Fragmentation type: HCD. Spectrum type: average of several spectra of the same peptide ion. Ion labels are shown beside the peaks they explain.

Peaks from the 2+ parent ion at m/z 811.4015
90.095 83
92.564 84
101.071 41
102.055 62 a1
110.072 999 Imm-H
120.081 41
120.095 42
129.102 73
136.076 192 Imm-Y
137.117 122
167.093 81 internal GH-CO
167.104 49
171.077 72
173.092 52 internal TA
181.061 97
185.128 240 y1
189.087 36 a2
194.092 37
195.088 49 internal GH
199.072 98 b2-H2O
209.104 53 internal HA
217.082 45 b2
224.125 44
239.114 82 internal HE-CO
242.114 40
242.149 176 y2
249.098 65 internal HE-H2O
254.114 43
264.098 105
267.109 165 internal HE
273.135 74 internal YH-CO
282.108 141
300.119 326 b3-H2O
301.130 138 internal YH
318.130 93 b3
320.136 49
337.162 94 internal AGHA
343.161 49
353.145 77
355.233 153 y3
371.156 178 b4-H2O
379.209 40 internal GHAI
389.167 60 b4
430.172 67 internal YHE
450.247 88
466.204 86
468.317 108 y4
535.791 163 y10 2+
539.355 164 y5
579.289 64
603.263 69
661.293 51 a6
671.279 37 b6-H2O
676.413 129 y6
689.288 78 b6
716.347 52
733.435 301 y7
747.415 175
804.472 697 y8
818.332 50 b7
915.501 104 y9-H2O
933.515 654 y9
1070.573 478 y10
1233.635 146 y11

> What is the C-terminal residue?
Residue: arginine (R).

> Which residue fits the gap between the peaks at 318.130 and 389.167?
The gap equals 71.037 and corresponds to alanine (A), which has a residue mass of 71.037.

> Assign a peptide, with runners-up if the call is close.
ESTAYHEAGHAIIGR(+10.01)
How sure: confident, 99%